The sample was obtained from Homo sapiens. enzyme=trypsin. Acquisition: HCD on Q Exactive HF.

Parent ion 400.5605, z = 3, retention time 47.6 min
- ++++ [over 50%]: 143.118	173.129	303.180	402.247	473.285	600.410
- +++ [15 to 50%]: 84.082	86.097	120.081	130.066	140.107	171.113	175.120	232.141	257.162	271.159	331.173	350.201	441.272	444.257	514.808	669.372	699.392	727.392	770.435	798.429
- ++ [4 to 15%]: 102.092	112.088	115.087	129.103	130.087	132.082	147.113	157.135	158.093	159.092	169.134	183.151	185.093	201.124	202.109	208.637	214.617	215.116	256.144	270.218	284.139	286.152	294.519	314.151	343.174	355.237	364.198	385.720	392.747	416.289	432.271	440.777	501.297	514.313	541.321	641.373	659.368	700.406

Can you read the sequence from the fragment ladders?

The precursor is at m/z 400.5605, its charge is 3+, and its neutral mass is 1198.660 Da.

For the y series, read from the C-terminus and start from water plus a proton (19.018):
y1 175.120: +156.102 = R
y2 232.141: +57.021 = G
y3 303.180: +71.039 = A
y4 402.247: +99.067 = V
y5 473.285: +71.038 = A
y6 659.368: +186.083 = W
Gap from the last y ion to MH+: 540.30 = an unread stretch

The b ions, taken from the N-terminus, build up from a proton (1.007):
b 331.173: +330.166 = an unread stretch
b 444.257: +113.084 = L/I
b 727.392: +283.135 = maybe P + W; order not shown
b 798.429: +71.037 = A

Joining the ladders at b 444.257 and y 659.368: 97.05 = P

Putting the steps together: {330.166}LPWAVAGR. This is not a full sequence. L is written for L/I.

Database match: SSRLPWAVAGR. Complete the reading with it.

- SSR: calculated 330.165, observed 330.166
Peptide mass: 1198.657 Da (calculated).

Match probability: 99%
Ion assignments:
| m/z | ion |
|---|---|
| 303.180 | y3+ |
| 473.285 | y5+ |
| 402.247 | y4+ |
| 143.118 | int AV-CO |
| 444.257 | b4+ |
| 798.429 | b7+ |
| 86.097 | L/I immonium |
| 175.120 | y1+ |
| 727.392 | b6+ |
| 171.113 | int AV |
| 271.159 | b5++ |
| 770.435 | a7+ |
| 331.173 | b3+ |
| 232.141 | y2+ |
| 699.392 | a6+ |
| 215.116 | y2-NH3+ |
| 158.093 | y1-NH3+ |
| 286.152 | y3-NH3+ |
| 159.092 | W immonium |
| 659.368 | y6+ |
| 284.139 | int PW |
| 364.198 | b6++ |
| 256.144 | int PW-CO |
| 112.088 | R-NH3 immonium |